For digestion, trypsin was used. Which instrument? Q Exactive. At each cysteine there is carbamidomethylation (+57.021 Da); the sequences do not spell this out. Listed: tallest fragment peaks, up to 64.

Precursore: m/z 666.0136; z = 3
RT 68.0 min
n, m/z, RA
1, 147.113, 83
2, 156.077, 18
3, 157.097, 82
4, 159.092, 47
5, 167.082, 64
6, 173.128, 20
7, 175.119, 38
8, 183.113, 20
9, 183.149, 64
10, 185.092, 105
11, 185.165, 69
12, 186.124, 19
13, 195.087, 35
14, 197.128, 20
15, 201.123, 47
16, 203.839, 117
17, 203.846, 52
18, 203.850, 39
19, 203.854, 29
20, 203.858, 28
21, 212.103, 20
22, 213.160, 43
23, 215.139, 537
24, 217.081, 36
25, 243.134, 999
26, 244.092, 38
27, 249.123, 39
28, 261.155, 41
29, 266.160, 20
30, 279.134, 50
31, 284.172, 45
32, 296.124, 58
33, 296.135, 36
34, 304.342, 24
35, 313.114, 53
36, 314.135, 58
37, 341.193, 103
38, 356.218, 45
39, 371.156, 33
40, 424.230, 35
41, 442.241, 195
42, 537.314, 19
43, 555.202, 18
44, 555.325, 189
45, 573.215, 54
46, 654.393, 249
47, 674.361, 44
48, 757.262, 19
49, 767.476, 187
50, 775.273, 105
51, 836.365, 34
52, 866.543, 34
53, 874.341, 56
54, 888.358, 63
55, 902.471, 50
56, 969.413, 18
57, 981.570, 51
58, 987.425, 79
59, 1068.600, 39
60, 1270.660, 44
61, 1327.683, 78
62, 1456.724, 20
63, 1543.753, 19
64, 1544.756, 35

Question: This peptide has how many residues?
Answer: A total of 19 residues.

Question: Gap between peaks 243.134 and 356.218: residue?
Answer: With a residue mass of 113.084, leucine or isoleucine (L/I) matches the gap of 113.084.

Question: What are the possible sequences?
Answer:
* IELPSEGSDSDVIVITGHK	99%

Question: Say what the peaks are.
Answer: 243.134 [b2]; 215.139 [a2]; 654.393 [y6]; 442.241 [y4]; 555.325 [y5]; 767.476 [y7]; 185.092 [int. PS]; 341.193 [y3]; 147.113 [y1]; 157.097 [int. PS-CO]; 1327.683 [y13]; 185.165 [int. VI-CO]; 167.082 [int. PS-H2O]; 314.135 [int. PSE]; 296.124 [int. PSE-H2O]; 573.215 [int. PSEGSD]; 981.570 [y9]; 356.218 [b3]; 284.172 [y2]; 1270.660 [y12]; 213.160 [int. VI]; 1068.600 [y10]; 217.081 [int. SE]; 296.135 [int. TGH]; 195.087 [int. GH]; 1544.756 [y15 isotope]; 424.230 [y4-H2O]; 866.543 [y8]; 371.156 [int. PSEG]; 1456.724 [y14]; 266.160 [y2-H2O]; 1543.753 [y15]; 537.314 [y5-H2O]